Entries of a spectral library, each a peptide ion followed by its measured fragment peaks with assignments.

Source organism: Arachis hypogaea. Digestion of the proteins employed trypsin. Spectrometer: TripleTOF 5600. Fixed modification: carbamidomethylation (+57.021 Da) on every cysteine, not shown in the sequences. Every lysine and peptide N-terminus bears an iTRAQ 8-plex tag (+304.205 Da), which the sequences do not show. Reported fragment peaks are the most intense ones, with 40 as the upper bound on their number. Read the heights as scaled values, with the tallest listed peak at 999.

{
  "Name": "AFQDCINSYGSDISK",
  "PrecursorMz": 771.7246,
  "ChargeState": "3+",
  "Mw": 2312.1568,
  "mz": [110.070, 136.075, 138.036, 143.108, 145.106, 147.108, 159.104, 163.110, 175.117, 201.180, 203.185, 219.194, 221.195, 223.200, 305.214, 376.248, 404.281, 451.321, 452.296, 495.323, 523.307, 523.329, 524.322, 532.342, 538.346, 538.371, 599.364, 651.370, 651.385, 766.393, 766.414, 835.418, 898.446, 911.508, 926.421, 926.453, 1039.530, 1153.554, 1237.626, 1542.860],
  "i": [269, 797, 220, 230, 210, 241, 221, 259, 217, 828, 321, 547, 175, 194, 479, 999, 183, 808, 182, 201, 192, 279, 230, 216, 614, 182, 297, 210, 230, 243, 395, 202, 229, 175, 538, 316, 441, 239, 257, 364],
  "annotation": ["", "imm(Y)", "", "", "", "", "", "", "", "", "", "", "", "", "whole tag", "b1+", "", "y1+", "", "a2+", "b2+", "", "", "", "y2+", "", "", "b3+", "", "", "b4+", "", "", "", "b5+", "", "b6+", "b7+", "", ""]
}
Posterior probability: 99%